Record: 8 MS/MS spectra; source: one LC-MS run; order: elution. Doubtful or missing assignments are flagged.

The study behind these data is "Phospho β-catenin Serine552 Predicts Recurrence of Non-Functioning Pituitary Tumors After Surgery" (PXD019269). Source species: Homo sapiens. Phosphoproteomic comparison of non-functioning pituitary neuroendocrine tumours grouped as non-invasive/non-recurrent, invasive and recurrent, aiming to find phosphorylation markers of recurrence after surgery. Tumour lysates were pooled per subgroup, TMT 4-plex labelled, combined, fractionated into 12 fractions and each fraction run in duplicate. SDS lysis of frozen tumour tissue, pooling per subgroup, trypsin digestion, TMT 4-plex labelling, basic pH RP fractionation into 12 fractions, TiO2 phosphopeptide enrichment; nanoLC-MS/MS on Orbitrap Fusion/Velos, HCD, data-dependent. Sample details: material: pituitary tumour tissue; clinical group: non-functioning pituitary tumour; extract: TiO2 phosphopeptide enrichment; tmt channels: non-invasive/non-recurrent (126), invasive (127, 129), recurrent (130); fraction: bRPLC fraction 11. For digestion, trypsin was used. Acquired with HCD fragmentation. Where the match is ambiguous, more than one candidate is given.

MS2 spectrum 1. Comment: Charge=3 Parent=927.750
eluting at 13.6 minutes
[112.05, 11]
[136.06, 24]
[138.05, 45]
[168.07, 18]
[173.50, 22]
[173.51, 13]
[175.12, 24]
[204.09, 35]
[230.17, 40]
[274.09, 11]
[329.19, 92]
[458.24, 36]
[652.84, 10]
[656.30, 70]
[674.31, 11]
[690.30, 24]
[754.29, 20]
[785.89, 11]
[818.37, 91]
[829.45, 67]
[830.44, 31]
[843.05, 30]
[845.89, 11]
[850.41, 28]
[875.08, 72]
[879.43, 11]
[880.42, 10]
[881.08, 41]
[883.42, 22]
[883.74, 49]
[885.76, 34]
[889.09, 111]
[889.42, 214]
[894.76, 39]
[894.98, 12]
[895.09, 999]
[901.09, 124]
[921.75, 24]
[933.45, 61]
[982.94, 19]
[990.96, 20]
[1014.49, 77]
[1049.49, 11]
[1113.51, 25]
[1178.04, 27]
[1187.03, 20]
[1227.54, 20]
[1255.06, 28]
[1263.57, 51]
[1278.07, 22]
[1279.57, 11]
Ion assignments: 175.12 (y1); 329.19 (y3); 458.24 (y4); 818.37 (b6); 652.84 (b8++); 785.89 (b10++); 850.41 (b11++); 1014.49 (b14++); 656.30 (y6-H3PO4); 690.30 (y12-H3PO4++); 933.45 (y14-H3PO4++); 990.96 (y15-H3PO4++); 1178.04 (b17-H3PO4++); 895.09 (precursor-H3PO4+++); 921.75 (precursor-H2O+++); 230.17 (intact tag)
Plausible peptides: {"(+229.16)-GESAEDK(+229.16)EHEEGRDS(+79.97)EEGPR": "90%"}

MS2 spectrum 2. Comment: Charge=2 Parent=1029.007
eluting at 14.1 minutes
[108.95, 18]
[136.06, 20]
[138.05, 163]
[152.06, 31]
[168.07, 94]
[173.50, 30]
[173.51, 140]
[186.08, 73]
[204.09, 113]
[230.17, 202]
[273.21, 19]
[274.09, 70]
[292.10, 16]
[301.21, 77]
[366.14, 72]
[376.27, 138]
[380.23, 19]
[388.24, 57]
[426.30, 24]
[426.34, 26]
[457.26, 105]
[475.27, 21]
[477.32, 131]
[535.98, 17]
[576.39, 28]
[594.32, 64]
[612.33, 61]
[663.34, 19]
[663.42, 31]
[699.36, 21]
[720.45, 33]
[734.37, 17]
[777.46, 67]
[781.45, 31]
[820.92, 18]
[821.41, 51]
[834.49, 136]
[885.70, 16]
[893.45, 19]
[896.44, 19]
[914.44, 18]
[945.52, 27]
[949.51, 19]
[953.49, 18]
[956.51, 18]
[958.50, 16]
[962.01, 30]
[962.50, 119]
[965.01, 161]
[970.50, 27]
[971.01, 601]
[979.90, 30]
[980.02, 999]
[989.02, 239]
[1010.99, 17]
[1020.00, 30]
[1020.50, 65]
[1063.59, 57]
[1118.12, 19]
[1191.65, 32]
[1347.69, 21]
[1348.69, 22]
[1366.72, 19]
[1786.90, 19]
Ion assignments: 376.27 (y1); 477.32 (y2); 576.39 (y3); 663.42 (y4); 720.45 (y5); 777.46 (y6); 834.49 (y7); 1063.59 (y9); 1191.65 (y10); 301.21 (b1); 388.24 (b2); 475.27 (b3); 612.33 (b4); 699.36 (b5); 945.52 (y8-NH3); 1347.69 (y12-H3PO4); 457.26 (b3-H2O); 594.32 (b4-H2O); 896.44 (b7-H3PO4); 273.21 (a1); 980.02 (precursor-H3PO4++); 1020.00 (precursor-H2O++); 1020.50 (precursor-NH3++); 230.17 (intact tag); 1348.69 (y12-H3PO4 isotope)
Plausible peptides: {"(+229.16)-ASSHSS(+79.97)QTQGGGSVTK(+229.16)": "95%"}

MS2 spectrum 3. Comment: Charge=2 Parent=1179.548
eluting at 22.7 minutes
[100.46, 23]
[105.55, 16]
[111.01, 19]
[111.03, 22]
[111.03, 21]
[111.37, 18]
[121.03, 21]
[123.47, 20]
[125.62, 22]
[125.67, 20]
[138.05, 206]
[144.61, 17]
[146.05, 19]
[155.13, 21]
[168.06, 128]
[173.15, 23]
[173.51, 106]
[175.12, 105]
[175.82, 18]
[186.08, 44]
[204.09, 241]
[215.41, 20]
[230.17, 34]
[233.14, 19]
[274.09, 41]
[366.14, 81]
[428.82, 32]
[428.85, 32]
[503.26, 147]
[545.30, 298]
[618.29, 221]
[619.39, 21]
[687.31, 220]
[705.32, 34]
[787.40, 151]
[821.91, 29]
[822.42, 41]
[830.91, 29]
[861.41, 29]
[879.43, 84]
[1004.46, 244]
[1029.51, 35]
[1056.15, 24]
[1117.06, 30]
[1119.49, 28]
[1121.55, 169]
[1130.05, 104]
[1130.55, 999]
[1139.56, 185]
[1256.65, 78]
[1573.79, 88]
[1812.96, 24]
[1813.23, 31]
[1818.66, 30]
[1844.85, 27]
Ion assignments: 175.12 (y1); 545.30 (y4); 1004.46 (y8); 1119.49 (y9); 1573.79 (y11); 787.40 (y11++); 503.26 (b3); 618.29 (b4); 821.91 (y12-H3PO4++); 879.43 (y13-H3PO4++); 687.31 (b5-H3PO4); 1256.65 (b8-H3PO4); 1130.55 (precursor-H3PO4++); 230.17 (intact tag); 822.42 (y12-H3PO4++ isotope)
Plausible peptides: {"(+229.16)-GTDDS(+79.97)PK(+229.16)DSQEDLQER": "90%"}

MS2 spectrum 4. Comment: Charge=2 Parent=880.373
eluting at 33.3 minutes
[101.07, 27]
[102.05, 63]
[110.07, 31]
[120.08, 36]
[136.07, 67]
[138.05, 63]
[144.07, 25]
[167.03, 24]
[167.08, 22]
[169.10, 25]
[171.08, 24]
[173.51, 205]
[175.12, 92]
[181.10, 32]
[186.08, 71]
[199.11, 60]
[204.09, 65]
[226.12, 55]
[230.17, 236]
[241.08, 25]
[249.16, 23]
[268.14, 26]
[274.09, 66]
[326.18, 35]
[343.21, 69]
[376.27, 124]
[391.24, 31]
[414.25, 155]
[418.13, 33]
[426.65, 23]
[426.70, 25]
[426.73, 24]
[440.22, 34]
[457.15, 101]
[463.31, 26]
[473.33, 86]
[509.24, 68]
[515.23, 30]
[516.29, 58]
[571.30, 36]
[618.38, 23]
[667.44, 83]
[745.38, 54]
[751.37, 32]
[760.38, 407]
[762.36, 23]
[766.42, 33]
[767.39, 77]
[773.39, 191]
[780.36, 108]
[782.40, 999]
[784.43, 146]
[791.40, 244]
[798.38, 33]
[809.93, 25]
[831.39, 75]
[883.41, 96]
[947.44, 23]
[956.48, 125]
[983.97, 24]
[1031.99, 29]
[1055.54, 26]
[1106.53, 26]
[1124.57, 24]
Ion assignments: 175.12 (y1); 343.21 (y3); 414.25 (y4); 784.43 (y7); 956.48 (y9); 1055.54 (y10); 326.18 (y3-NH3); 766.42 (y7-H2O); 1124.57 (y11-H3PO4); 268.14 (b2-H3PO4); 440.22 (b4-H3PO4); 831.39 (precursor-H3PO4++); 101.07 (immonium Q); 102.05 (immonium E)
Plausible peptides: {"(+42.01)-S(+79.97)RATS(+79.97)VGDQLEAPAR": "90%", "(+42.01)-SRAT(+79.97)S(+79.97)VGDQLEAPAR": "5%"}

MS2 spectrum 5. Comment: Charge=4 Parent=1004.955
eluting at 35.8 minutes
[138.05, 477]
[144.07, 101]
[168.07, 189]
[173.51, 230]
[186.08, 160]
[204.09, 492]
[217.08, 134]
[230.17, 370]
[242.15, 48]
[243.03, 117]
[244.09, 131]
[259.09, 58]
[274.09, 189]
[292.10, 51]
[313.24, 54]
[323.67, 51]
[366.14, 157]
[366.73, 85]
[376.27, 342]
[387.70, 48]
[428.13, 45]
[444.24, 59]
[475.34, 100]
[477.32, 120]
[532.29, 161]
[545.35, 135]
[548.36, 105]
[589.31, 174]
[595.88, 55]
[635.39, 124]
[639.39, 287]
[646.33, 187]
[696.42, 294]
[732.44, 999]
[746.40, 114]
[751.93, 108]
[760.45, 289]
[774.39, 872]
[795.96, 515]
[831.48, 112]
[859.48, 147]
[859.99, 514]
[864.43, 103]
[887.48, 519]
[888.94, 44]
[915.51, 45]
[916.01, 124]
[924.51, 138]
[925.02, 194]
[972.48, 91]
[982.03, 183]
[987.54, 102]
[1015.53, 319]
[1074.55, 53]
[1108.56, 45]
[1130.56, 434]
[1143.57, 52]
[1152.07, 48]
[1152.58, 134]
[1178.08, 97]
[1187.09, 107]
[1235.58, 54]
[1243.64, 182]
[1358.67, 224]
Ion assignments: 376.27 (y1); 477.32 (y2); 548.36 (y3); 635.39 (y4); 732.44 (y5); 366.73 (y5++); 545.35 (y6++); 595.88 (y7++); 639.39 (y8++); 696.42 (y9++); 760.45 (y10++); 795.96 (y11++); 831.48 (y12++); 859.99 (y13++); 924.51 (y14++); 982.03 (y15++); 532.29 (b4); 589.31 (b5); 646.33 (b6); 774.39 (b7); 887.48 (b8); 1015.53 (b9); 1130.56 (b10); 1243.64 (b11); 1358.67 (b12); 751.93 (y10-NH3++); 915.51 (y14-H2O++); 916.01 (y14-NH3++); 1074.55 (y17-NH3++); 746.40 (a7); 859.48 (a8); 987.54 (a9); 242.15 (int(QL)); 244.09 (int(QD)); 230.17 (intact tag); 925.02 (y14++ isotope)
Plausible peptides: {"(+229.16)-GTGSGGQLQDLDC(+57.02)S(+79.97)S(+79.97)SDDEGAAQNSTK(+229.16)PSATK(+229.16)": "35%", "(+229.16)-GTGSGGQLQDLDC(+57.02)SS(+79.97)S(+79.97)DDEGAAQNSTK(+229.16)PSATK(+229.16)": "35%", "(+229.16)-GTGSGGQLQDLDC(+57.02)S(+79.97)SS(+79.97)DDEGAAQNSTK(+229.16)PSATK(+229.16)": "30%"}

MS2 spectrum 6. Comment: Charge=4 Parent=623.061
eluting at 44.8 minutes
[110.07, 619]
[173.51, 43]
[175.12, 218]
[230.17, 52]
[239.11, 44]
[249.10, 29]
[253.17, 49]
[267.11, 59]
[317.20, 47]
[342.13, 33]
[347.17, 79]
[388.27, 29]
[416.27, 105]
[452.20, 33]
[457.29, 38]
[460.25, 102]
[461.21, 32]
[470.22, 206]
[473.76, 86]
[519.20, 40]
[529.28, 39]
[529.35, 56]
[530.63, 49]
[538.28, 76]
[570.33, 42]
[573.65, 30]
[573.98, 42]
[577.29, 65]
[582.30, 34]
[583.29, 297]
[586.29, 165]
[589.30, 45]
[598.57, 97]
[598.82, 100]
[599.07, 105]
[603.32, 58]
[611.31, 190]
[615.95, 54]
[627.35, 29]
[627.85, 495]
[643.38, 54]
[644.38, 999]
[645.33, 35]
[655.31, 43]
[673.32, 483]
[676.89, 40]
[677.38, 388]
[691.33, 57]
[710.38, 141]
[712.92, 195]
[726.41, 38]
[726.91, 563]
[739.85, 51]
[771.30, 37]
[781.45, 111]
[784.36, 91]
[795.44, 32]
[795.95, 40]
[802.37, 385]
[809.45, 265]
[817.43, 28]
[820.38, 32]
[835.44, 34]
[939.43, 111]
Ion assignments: 175.12 (y1); 347.17 (y3); 460.25 (y4); 771.30 (y7); 519.20 (y9++); 615.95 (y16+++); 317.20 (b1); 416.27 (b2); 529.35 (b3); 644.38 (b4); 457.29 (b6++); 570.33 (b8++); 627.85 (b9++); 677.38 (b10++); 726.91 (b11++); 795.44 (b12++); 530.63 (b12+++); 573.65 (b13+++); 529.28 (y5-H3PO4); 586.29 (y6-H3PO4); 673.32 (y7-H3PO4); 802.37 (y8-H3PO4); 939.43 (y9-H3PO4); 470.22 (y9-H3PO4++); 739.85 (y14-H3PO4++); 388.27 (a2); 598.57 (precursor-H3PO4++++); 239.11 (int(HE-CO)); 249.10 (int(HE-H2O)); 267.11 (int(HE)); 342.13 (int(PED)); 110.07 (immonium H); 230.17 (intact tag); 573.98 (b13+++ isotope); 598.82 (precursor-H3PO4++++ isotope); 599.07 (precursor-H3PO4++++ 2nd isotope); 795.95 (b12++ isotope)
Plausible peptides: {"(+229.16)-SVIDLRPEDVVHESGS(+79.97)LGDR": "98%"}

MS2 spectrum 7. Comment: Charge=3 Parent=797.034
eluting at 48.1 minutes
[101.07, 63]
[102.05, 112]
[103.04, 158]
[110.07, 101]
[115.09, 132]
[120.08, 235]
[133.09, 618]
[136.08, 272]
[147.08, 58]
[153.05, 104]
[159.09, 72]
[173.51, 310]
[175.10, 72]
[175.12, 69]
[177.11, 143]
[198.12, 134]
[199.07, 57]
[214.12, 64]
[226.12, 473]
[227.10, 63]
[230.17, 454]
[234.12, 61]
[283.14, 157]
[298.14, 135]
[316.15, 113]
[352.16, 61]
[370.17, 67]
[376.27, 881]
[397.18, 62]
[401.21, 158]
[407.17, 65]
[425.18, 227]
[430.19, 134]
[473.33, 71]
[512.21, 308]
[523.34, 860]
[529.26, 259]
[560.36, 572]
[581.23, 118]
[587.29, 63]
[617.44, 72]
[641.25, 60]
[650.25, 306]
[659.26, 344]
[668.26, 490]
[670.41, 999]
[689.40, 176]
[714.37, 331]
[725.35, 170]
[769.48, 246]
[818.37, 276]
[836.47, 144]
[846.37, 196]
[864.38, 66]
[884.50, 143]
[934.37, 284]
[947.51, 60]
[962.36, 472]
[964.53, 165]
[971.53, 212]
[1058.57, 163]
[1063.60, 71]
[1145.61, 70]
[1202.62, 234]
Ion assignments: 376.27 (y1); 523.34 (y2); 670.41 (y3); 769.48 (y4); 884.50 (y5); 971.53 (y6); 1058.57 (y7); 1145.61 (y8); 1202.62 (y9); 714.37 (y11++); 425.18 (b4); 512.21 (b5); 962.36 (b9); 407.17 (b4-H2O); 581.23 (b6-H2O); 668.26 (b7-H3PO4); 864.38 (b9-H3PO4); 934.37 (a9); 198.12 (int(PQ-CO)); 226.12 (int(PQ)); 283.14 (int(PQG)); 370.17 (int(PQGS)); 101.07 (immonium Q); 110.07 (immonium H); 120.08 (immonium F); 230.17 (intact tag)
Plausible peptides: {"(+42.01)-ASSHSSS(+79.97)PVPQGSSSDVFFK(+229.16)": "70%", "(+42.01)-ASSHSS(+79.97)SPVPQGSSSDVFFK(+229.16)": "25%"}

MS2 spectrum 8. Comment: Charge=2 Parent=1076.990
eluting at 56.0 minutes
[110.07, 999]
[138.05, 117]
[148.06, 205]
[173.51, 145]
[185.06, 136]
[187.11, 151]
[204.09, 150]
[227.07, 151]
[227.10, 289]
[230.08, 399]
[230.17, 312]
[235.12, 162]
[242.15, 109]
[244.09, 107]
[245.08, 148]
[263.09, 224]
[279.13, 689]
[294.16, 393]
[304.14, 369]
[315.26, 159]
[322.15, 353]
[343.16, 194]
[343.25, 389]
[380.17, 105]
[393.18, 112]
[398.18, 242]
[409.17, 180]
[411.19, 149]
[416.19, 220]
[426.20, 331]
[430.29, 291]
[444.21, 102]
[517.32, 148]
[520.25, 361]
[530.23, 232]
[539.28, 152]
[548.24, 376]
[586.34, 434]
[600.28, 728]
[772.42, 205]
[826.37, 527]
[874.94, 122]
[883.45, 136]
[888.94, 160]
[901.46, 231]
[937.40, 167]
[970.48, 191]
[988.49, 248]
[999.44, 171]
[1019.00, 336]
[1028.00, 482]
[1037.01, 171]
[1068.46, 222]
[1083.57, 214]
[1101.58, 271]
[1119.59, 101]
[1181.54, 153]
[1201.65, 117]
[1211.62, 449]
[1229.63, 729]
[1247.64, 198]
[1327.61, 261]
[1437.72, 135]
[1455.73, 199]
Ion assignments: 279.13 (y2); 416.19 (y3); 600.28 (y5); 826.37 (y7); 343.25 (b1); 430.29 (b2); 517.32 (b3); 999.44 (b6); 1327.61 (b9); 398.18 (y3-H2O); 937.40 (y8-NH3); 586.34 (b4-H3PO4); 772.42 (b5-H3PO4); 901.46 (b6-H3PO4); 988.49 (b7-H3PO4); 1068.46 (b7-H2O); 1101.58 (b8-H3PO4); 1181.54 (b8-H2O); 1229.63 (b9-H3PO4); 1455.73 (b11-H3PO4); 888.94 (b14-H3PO4++); 315.26 (a1); 1028.00 (precursor-H3PO4++); 227.10 (int(PE)); 235.12 (int(HP)); 242.15 (int(LQ)); 304.14 (int(PSH-H2O)); 322.15 (int(PSH)); 411.19 (int(PEPS)); 548.24 (int(PEPSH)); 110.07 (immonium H); 230.17 (intact tag)
Plausible peptides: {"(+229.16)-LSSS(+79.97)WESLQPEPSHPY": "95%"}